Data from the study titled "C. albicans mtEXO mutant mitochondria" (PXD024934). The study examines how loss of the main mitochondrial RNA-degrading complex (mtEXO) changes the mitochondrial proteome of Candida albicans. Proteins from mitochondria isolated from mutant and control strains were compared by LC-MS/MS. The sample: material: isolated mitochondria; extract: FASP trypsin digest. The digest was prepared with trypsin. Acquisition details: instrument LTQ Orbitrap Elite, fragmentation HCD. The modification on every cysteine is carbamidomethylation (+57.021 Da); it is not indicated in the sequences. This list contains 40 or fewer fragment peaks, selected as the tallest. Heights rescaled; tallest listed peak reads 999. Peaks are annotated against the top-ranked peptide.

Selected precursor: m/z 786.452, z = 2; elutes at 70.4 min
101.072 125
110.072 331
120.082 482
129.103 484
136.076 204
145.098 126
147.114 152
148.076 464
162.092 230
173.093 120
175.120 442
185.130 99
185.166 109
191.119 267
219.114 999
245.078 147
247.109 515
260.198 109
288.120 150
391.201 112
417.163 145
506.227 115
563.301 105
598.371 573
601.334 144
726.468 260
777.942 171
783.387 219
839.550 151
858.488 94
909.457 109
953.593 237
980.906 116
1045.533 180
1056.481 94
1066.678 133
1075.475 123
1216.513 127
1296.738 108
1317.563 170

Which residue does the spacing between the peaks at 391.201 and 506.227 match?
The spacing of 115.026 matches aspartate (D), whose residue mass is 115.027.

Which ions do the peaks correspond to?
m/z 175.12: y1 +R
m/z 598.37: y5
m/z 726.47: y6 +K
m/z 839.55: y7 +L
m/z 953.59: y8 +N
m/z 1066.68: y9 +L
m/z 1296.74: y11 +DD
m/z 391.20: b3 +KFD
m/z 506.23: b4 +D
m/z 777.94: prec-NH3++
m/z 120.08: Imm-F

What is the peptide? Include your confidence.
KFDDLNLKPNIVR (almost certain)

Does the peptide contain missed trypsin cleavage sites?
Missed cleavages: 1; C-terminal to K1.

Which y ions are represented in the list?
y1, y5, y6, y7, y8, y9 and y11.

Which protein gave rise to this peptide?
ATP-dependent RNA helicase eIF4A (TIF1, P87206), residues 24 to 36.

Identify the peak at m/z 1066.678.
Peak m/z 1066.678 -> y9: the last 9 residues (LNLKPNIVR), charge 1+.